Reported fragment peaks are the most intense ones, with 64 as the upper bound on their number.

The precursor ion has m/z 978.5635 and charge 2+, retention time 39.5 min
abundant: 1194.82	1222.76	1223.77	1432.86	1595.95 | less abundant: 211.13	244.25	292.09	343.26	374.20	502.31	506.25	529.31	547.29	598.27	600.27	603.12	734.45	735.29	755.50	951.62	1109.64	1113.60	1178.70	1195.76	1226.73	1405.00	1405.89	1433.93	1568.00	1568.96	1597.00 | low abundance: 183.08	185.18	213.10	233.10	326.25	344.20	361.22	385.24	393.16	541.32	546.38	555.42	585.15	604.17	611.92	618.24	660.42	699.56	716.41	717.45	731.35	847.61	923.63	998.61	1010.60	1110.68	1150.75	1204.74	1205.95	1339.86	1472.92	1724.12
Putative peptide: VLATVDRPVGTLPLYQTL
How sure: very strong
Modified residues: none; Mass error: +1.7 ppm; Share of listed intensity explained: 52%; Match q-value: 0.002; Termini: one end was not made by the enzyme; Order not fixed by the main ion series: V1-L2, A3-T4, D6-R7, P8-V9, G10-T11, T17-L18
Annotated peaks: a2 at 185.18, b2 at 213.10, y2 at 233.10, y3-H2O at 343.26, y3 at 361.22, b4 at 385.24, y4-H2O at 506.25, b11^2 at 555.42, b12^2 at 611.92, b13^2 at 660.42, y6-H2O at 716.41, y6 at 734.45, y6 13C at 735.29, b7 at 755.50, y7 at 847.61, a9 at 923.63, b9 at 951.62, b11 at 1109.64, b11 13C at 1110.68, b12-H2O at 1204.74, b12 at 1222.76, b12 13C at 1223.77, y12-H2O at 1339.86, b14 at 1432.86, b14 13C at 1433.93, y13 at 1472.92, a15 at 1568.00, b15 at 1595.95, b15 13C at 1597.00, b16 at 1724.12

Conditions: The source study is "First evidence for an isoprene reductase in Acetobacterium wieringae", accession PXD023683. Sample conditions: organism: enrichment culture (Acetobacterium wieringae and Comamonas sp.); material: cells; medium: H2/bicarbonate minimal medium; treatment: isoprene; time: 10 days. Proteolysis was carried out with trypsin. Acquisition: HCD on Orbitrap Fusion Lumos. MS2 resolution: low (0.5 m/z tolerance).